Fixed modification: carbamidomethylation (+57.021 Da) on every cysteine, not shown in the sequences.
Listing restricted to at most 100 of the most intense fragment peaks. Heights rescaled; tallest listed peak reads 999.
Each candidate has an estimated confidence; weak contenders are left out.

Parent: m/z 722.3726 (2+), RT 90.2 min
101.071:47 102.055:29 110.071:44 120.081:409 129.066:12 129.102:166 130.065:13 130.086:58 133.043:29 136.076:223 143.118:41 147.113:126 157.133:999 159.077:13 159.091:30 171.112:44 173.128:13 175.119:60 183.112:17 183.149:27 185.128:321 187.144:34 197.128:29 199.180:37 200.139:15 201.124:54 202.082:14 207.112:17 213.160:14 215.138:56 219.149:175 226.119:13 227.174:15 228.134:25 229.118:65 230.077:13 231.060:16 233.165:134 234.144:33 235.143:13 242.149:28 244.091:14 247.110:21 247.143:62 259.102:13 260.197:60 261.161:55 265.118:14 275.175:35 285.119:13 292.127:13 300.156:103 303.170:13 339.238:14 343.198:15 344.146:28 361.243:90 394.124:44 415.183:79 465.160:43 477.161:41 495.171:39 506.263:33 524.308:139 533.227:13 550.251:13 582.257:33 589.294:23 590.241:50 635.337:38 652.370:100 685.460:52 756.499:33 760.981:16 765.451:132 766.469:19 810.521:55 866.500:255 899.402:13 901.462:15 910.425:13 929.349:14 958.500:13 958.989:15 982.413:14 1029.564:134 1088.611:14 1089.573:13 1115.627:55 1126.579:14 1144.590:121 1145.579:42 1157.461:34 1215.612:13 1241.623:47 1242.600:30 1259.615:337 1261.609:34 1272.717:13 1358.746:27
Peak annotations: 147.113 = y1+; 260.197 = y2+; 361.243 = y3+; 524.308 = y4+; 652.370 = y5+; 765.451 = y6+; 866.500 = y7+; 1029.564 = y8+; 1144.590 = y9+; 1259.615 = y10+; 185.128 = b2+; 300.156 = b3+; 415.183 = b4+; 129.102 = y1-H2O+; 130.086 = y1-NH3+; 635.337 = y5-NH3+; 1126.579 = y9-H2O+; 1242.600 = y10-NH3+; 157.133 = a2+; 187.144 = int. TL-CO; 197.128 = int. TL-H2O; 201.124 = int. ID-CO; 215.138 = int. TL; 229.118 = int. ID; 231.060 = int. DD; 242.149 = int. LQ; 247.110 = int. YT-H2O; 265.118 = int. YT; 292.127 = int. QY; 343.198 = int. TLQ; 344.146 = int. IDD; 394.124 = int. DDY; 495.171 = int. DDYT; 506.263 = int. YTLQ; 101.071 = Q immonium; 136.076 = Y immonium
Best match: AIDDYTLQYTLK
Conf.: 99%
Mods: none
Molecular formula: C66H102N14O22
Theoretical neutral mass: 1442.7293 Da
Precursor error: +0.9 ppm
Share of listed intensity explained: 64%
Bonds covered: 10 of 11
Measured neutral mass: 1442.731 Da
Order not shown by the fragments: A1-I2

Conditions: Digestion enzyme: trypsin.